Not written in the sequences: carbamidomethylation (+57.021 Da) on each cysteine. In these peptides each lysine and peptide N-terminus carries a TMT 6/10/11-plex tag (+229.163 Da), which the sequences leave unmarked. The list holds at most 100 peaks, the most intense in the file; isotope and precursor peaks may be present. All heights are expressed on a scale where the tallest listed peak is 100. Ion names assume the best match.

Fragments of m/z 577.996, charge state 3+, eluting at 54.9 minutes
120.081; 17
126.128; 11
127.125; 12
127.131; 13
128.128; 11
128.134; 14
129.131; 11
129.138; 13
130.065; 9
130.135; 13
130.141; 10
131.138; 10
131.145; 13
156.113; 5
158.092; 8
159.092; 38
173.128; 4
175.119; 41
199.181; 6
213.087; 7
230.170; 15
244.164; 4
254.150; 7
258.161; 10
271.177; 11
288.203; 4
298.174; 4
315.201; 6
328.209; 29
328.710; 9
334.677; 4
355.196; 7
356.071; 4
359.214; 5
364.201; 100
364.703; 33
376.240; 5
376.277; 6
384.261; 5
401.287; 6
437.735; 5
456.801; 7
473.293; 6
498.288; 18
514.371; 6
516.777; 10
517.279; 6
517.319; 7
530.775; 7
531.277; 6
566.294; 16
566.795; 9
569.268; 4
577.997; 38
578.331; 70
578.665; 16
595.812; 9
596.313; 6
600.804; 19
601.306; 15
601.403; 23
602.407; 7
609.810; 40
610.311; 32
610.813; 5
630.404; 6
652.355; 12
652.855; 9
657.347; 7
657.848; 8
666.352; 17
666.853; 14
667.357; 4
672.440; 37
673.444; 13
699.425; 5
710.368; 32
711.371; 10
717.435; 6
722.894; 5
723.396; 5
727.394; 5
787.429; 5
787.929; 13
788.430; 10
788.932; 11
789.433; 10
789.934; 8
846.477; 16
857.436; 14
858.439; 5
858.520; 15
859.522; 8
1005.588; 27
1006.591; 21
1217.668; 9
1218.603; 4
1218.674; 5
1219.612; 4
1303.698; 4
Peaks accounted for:
175.119,y1
288.203,y2
401.287,y3
514.371,y4
601.403,y5
672.440,y6
858.520,y7
1005.588,y8
1217.668,y10
359.214,b1
258.161,b2²⁺
727.394,b4
364.201,b4²⁺
437.735,b5²⁺
530.775,b6²⁺
566.294,b7²⁺
1218.603,b8
609.810,b8²⁺
666.352,b9²⁺
722.894,b10²⁺
158.092,y1-NH3
271.177,y2-NH3
384.261,y3-NH3
328.209,y6-NH3²⁺
498.288,b2-NH3
298.174,b3-NH3²⁺
710.368,b4-NH3
355.196,b4-H2O²⁺
857.436,b5-NH3
600.804,b8-H2O²⁺
657.347,b9-H2O²⁺
577.997,parent³⁺
213.087,internal-PD
120.081,imm(F)
159.092,imm(W)
230.170,whole tag
126.128,tag reporter
127.125,tag reporter
127.131,tag reporter
128.128,tag reporter
128.134,tag reporter
129.131,tag reporter
129.138,tag reporter
130.135,tag reporter
130.141,tag reporter
131.138,tag reporter
131.145,tag reporter
328.710,y6-NH3²⁺+i
364.703,b4²⁺+i
531.277,b6²⁺+i
566.795,b7²⁺+i
578.331,parent³⁺+i
578.665,parent³⁺+2i
601.306,b8-H2O²⁺+i
602.407,y5+i
610.311,b8²⁺+i
610.813,b8²⁺+2i
657.848,b9-H2O²⁺+i
666.853,b9²⁺+i
667.357,b9²⁺+2i
673.444,y6+i
711.371,b4-NH3+i
723.396,b10²⁺+i
858.439,b5-NH3+i
859.522,y7+i
1006.591,y8+i
1218.674,y10+i
1219.612,b8+i
Likeliest peptide: ERPDFWASLLLR
Est. probability: 99%
Lower-ranked matches: n/a
Mods: only the fixed ones
Chemical formula: C78[13C]4H127N20[15N]O20
Protein: Leucine rich repeat containing 75A (Lrrc75a, A0ABK0MAP6)
Location: 25-36
Taxon: Rattus norvegicus
Measured neutral mass: 1730.966 Da

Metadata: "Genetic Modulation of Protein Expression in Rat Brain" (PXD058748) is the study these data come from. Sample origin: Rattus norvegicus. Peptides were generated by digestion with trypsin. Fragmentation by HCD; spectra measured on Orbitrap Fusion.